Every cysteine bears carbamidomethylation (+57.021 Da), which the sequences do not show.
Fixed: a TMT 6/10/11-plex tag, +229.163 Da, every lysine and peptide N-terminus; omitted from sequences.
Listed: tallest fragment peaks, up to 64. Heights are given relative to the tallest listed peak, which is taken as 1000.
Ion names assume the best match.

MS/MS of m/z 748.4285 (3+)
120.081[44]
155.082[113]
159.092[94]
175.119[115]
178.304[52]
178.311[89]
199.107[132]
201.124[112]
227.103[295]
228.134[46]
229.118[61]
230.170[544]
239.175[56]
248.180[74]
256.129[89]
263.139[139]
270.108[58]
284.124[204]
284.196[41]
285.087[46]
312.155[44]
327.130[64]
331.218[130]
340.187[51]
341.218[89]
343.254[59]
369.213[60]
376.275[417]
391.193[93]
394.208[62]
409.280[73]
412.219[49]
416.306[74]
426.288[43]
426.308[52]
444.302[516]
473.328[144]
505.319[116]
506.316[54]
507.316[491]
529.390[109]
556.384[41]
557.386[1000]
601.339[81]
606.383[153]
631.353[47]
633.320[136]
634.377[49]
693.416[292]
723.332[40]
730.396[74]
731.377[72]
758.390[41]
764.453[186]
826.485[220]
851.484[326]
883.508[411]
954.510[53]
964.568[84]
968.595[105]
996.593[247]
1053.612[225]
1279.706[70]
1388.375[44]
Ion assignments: 376.275 y1; 507.316 y2; 606.383 y3; 693.416 y4; 764.453 y5; 851.484 y6; 964.568 y7; 331.218 b1; 444.302 b2; 557.386 b3; 826.485 b6; 883.508 b7; 996.593 b8; 1053.612 b9; 1279.706 b11; 426.288 b2-H2O; 416.306 a2; 529.390 a3; 968.595 a8; 155.082 internal-PG; 199.107 internal-PE-CO; 201.124 internal-IS; 227.103 internal-PE; 228.134 internal-GIG; 270.108 internal-PGD; 284.124 internal-GPE; 327.130 internal-PGDG; 340.187 internal-PEI; 230.170 whole tag
Top hit: TLIPGDGIGPEISASVMK (confident, 99%)
Monoisotopic mass: 2242.2649 Da
Bond coverage: 14 of 17
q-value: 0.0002
Observed mass: 2242.264 Da
Specificity: one end was not made by the enzyme

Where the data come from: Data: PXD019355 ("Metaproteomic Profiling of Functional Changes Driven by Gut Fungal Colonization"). The sample was sourced from Mus musculus. Sample details: material: jejunal tissue. The proteins had been digested by trypsin. Acquisition details: instrument Orbitrap Fusion Lumos, fragmentation HCD.